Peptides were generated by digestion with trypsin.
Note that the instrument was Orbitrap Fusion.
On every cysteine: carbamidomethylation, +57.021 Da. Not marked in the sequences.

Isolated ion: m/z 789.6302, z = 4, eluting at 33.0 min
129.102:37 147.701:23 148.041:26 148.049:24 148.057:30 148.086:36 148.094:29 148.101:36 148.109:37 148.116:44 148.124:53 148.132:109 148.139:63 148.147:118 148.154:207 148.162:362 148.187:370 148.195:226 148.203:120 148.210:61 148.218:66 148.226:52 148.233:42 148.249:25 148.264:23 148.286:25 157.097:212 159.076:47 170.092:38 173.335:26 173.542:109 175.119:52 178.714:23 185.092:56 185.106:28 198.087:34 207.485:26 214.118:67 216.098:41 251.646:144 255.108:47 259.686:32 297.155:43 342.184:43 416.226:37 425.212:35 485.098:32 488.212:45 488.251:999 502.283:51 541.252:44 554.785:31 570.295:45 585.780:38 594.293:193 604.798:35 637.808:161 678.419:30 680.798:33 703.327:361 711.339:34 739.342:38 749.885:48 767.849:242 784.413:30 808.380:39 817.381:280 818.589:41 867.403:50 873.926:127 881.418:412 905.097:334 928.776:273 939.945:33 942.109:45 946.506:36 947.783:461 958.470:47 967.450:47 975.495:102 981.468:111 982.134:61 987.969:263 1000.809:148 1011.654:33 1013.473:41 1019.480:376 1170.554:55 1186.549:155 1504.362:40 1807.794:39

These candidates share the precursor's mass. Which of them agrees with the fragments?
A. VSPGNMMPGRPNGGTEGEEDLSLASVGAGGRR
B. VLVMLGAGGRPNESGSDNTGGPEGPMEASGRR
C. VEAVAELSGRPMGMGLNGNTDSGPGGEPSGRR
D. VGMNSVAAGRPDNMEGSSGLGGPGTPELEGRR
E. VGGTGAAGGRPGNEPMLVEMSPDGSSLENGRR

E. Matched b and y ions stand at 2 for A, 5 for B, 2 for C, 3 for D and 23 for E.

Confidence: 0.99
Fragment assignments: 175.119 y1 | 502.283 y4 | 251.646 y4^2 | 416.226 y7^2 | 975.495 y9 | 488.251 y9^2 | 594.293 y11^2 | 637.808 y12^2 | 703.327 y13^2 | 767.849 y14^2 | 817.381 y15^2 | 873.926 y16^2 | 987.969 y18^2 | 1186.549 y22^2 | 881.418 y25^3 | 905.097 y26^3 | 928.776 y27^3 | 947.783 y28^3 | 981.468 y29^3 | 1019.480 y31^3 | 157.097 b2 | 214.118 b3 | 784.413 b10 | 958.470 y9-17 | 1170.554 y11-17 | 585.780 y11-17^2 | 808.380 y15-18^2 | 297.155 b4-18 | 425.212 b6-18 | 129.102 a2 | 159.076 int. GT | 185.092 int. SP | 198.087 int. GGT-18 | 216.098 int. GGT | 342.184 int. PML | 570.295 int. PMLVE